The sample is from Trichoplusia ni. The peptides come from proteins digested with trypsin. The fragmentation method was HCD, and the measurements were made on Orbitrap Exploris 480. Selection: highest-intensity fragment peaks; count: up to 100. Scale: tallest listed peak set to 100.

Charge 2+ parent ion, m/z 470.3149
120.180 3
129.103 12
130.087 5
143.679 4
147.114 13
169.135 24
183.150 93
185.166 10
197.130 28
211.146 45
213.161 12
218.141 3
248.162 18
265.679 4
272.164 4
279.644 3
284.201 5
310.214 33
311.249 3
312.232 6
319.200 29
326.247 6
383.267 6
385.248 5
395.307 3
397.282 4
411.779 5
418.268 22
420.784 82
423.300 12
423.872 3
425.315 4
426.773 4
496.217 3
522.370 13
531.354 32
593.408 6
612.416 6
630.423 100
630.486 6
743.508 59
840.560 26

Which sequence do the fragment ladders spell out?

The neutral mass is 938.615 Da for the 2+ precursor at m/z 470.3149.

y ions: C-terminus first, starting mass water plus a proton (19.018):
y1 147.114: +128.096 = K
y2 248.162: +101.048 = T
y3 319.200: +71.038 = A
y4 418.268: +99.068 = V
y5 531.354: +113.086 = L/I
y6 630.423: +99.069 = V
y7 743.508: +113.085 = L/I
y8 840.560: +97.052 = P
From the end of the y ladder to the whole peptide (MH+): 99.06 = V

b series read N-terminus first; origin at a proton (1.007):
b2 197.130: +196.123 = a mass that would fit P + V
b3 310.214: +113.084 = L/I
b5 522.370: +212.156 = a mass that would fit L/I + V

The matched peptide reads VPIVLVATK and has a calculated mass of 938.616 Da. The mass differences alone cannot distinguish L from I.

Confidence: 99%
What each peak is: 129.10 -> y1-H2O | 130.09 -> y1-NH3 | 147.11 -> y1 | 169.14 -> a2 | 183.15 -> int PI-CO | 185.17 -> int IV-CO | 197.13 -> b2 | 211.15 -> int PI | 213.16 -> int IV | 248.16 -> y2 | 272.16 -> int VAT | 284.20 -> int LVA | 310.21 -> b3 | 312.23 -> int VLV | 319.20 -> y3 | 326.25 -> int IVL | 383.27 -> int VLVA | 385.25 -> int LVAT | 411.78 -> y8-H2O^2+ | 418.27 -> y4 | 420.78 -> y8^2+ | 423.30 -> int PIVL | 425.32 -> int IVLV | 522.37 -> b5 | 531.35 -> y5 | 593.41 -> int PIVLVA | 612.42 -> y6-H2O | 630.42 -> y6 | 743.51 -> y7 | 840.56 -> y8